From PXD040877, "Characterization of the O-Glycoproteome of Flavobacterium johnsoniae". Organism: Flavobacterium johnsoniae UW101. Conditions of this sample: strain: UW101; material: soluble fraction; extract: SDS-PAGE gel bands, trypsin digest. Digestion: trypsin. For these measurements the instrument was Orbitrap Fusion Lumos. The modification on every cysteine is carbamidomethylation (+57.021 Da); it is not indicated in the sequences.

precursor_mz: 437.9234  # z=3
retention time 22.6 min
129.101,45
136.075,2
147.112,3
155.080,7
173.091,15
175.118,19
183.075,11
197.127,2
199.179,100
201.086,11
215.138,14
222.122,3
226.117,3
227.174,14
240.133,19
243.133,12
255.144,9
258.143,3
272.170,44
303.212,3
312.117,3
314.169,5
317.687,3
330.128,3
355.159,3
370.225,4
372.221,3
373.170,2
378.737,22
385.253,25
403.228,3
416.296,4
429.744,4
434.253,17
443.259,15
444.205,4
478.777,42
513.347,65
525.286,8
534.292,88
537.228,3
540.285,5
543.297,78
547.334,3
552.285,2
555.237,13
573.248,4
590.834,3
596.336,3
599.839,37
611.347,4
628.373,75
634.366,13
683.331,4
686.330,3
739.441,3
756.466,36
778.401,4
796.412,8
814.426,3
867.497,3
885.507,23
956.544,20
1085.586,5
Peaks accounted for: 175.118: y1, 272.170: y2, 385.253: y3, 513.347: y4, 628.373: y5, 756.466: y6, 378.737: y6(2+), 885.507: y7, 443.259: y7(2+), 956.544: y8, 478.777: y8(2+), 1085.586: y9, 543.297: y9(2+), 599.839: y10(2+), 227.174: b2, 255.144: y2-17, 611.347: y5-17, 739.441: y6-17, 370.225: y6-17(2+), 867.497: y7-18, 434.253: y7-18(2+), 534.292: y9-18(2+), 590.834: y10-18(2+), 199.179: a2, 173.091: int(EA-28), 183.075: int(EA-18), 201.086: int(EA), 215.138: int(IE-28), 240.133: int(EK-18), 243.133: int(IE), 258.143: int(EK), 312.117: int(EAE-18), 314.169: int(IEA), 330.128: int(EAE), 355.159: int(EKD-18), 372.221: int(KDK), 373.170: int(EKD), 444.205: int(AEKD)
Proposed sequence: LIEAEKDKLPR
Probability: 0.99
PTMs: none | Formula: C58H102N16O18 | Calculated mass: 1310.7558 Da | Species: Flavobacterium johnsoniae